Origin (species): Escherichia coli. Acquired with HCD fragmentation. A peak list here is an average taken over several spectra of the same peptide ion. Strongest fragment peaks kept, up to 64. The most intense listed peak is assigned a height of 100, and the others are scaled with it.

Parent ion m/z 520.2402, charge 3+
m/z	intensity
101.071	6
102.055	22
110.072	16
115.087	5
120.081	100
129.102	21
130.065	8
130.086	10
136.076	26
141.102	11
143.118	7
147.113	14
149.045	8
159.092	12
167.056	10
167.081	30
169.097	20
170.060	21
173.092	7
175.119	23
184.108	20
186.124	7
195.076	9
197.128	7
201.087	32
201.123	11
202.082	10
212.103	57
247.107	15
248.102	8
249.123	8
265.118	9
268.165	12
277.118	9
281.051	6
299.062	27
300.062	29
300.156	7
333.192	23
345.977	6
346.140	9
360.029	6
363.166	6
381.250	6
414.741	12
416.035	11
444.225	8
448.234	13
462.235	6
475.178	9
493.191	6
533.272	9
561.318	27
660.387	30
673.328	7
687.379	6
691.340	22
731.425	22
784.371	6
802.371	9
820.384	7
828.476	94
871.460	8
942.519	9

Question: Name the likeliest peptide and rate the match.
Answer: EYAEVFEGTAEWK
How sure: almost certain, 99%

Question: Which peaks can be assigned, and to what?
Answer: 120.081: F immonium, 136.076: Y immonium, 333.192: y2, 102.055: a1, 691.340: y6, 129.102: y1-H2O, 147.113: y1, 159.092: W immonium, 130.086: y1-NH3, 802.371: y7-H2O, 346.140: b3-H2O, 265.118: a2, 533.272: y4, 475.178: b4-H2O, 444.225: y3-H2O, 300.156: AEV internal, 673.328: y6-H2O, 820.384: y7, 462.235: y3, 493.191: b4

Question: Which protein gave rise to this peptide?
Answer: Aconitate hydratase A (acnA, P25516), residues 609 to 621.

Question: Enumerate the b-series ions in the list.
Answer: b4.

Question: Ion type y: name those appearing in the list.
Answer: y1, y2, y3, y4, y6 and y7.

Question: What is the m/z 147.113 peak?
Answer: Identity of m/z 147.113: y1 - the last residue (K), charge 1+.